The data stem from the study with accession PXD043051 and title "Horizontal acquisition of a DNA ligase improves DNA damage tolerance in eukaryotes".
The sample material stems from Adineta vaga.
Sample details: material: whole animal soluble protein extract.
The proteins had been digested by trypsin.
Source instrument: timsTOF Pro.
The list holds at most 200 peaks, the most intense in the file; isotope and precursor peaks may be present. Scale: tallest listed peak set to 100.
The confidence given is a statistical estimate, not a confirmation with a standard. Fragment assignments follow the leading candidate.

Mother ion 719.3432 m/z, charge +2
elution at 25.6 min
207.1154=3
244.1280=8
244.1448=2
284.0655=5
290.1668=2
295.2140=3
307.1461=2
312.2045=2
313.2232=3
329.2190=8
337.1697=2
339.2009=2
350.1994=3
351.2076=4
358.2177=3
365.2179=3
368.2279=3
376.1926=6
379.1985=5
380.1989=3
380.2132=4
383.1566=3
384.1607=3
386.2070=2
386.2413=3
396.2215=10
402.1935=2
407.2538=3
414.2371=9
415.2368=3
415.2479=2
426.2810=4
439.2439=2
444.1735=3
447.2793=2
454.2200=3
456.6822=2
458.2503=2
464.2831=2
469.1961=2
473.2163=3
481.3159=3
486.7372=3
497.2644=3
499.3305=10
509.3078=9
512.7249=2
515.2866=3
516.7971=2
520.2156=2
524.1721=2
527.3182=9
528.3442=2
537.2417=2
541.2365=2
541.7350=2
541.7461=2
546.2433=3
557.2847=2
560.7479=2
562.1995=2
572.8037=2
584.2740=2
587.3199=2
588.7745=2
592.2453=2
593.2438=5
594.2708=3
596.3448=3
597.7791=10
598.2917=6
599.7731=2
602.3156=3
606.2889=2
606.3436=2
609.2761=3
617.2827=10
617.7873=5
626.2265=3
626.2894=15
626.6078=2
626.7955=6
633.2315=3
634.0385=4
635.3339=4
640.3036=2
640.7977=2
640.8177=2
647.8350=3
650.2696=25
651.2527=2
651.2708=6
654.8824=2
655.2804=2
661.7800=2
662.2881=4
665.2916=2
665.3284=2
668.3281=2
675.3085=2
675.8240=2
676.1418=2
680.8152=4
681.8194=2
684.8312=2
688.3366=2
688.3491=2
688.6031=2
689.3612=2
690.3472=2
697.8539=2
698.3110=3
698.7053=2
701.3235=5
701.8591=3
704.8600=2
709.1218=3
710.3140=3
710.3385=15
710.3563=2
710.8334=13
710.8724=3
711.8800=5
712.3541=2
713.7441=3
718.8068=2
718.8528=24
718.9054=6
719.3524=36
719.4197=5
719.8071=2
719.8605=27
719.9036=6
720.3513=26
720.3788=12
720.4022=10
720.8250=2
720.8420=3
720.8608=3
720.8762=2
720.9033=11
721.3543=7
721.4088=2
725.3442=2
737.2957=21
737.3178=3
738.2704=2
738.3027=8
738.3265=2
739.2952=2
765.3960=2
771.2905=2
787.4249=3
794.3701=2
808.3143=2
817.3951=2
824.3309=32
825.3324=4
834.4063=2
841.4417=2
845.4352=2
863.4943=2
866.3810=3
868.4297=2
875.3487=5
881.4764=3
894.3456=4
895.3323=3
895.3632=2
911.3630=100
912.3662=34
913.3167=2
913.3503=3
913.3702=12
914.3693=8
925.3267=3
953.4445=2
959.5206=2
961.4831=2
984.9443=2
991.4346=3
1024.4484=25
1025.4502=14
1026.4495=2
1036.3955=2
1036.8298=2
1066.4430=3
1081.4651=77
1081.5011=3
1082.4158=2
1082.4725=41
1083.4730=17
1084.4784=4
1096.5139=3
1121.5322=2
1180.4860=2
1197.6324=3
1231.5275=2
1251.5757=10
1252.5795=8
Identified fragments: b3+ at 244.1280, b4-H2O+ at 339.2009, y3+ at 376.1926, a5+ at 386.2413, b5-H2O+ at 396.2215, b5+ at 414.2371, b5+ isotope at 415.2368, b6-H2O+ at 509.3078, y10++ at 512.7249, b6+ at 527.3182, y11++ at 541.2365, y11++ isotope at 541.7350, y12-H2O++ at 588.7745, y5+ at 593.2438, b7-H2O+ at 596.3448, y12++ at 597.7791, y13-H2O++ at 617.2827, y13-H2O++ isotope at 617.7873, y13++ at 626.2894, y13++ isotope at 626.7955, y6-NH3+ at 633.2315, y6+ at 650.2696, y6+ isotope at 651.2708, y14++ at 675.8240, precursor-H2O++ at 710.3385, y7+ at 737.2957, y7+ isotope at 738.3027, y8+ at 824.3309, y8+ isotope at 825.3324, b10+ at 845.4352, y9-NH3+ at 894.3456, y9+ at 911.3630, y9+ isotope at 912.3662, y9+ 2nd isotope at 913.3702, y9+ 3rd isotope at 914.3693, y10+ at 1024.4484, y10+ isotope at 1025.4502, y10+ 2nd isotope at 1026.4495, y11+ at 1081.4651, y11+ isotope at 1082.4725, y11+ 2nd isotope at 1083.4730, y11+ 3rd isotope at 1084.4784, y13+ at 1251.5757, y13+ isotope at 1252.5795
Best candidate: SVGIGISSSGGC[Carbamidomethyl]SNR 0.99
Modifications: carbamidomethylation on C12 | Calculated monoisotopic mass: 1436.6678 Da | Share of listed intensity explained: 52% | Bonds covered: 11 of 14 | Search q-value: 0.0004 | Observed mass: 1436.672 Da | Residues whose order the peaks leave open: G11-C12, S13-R15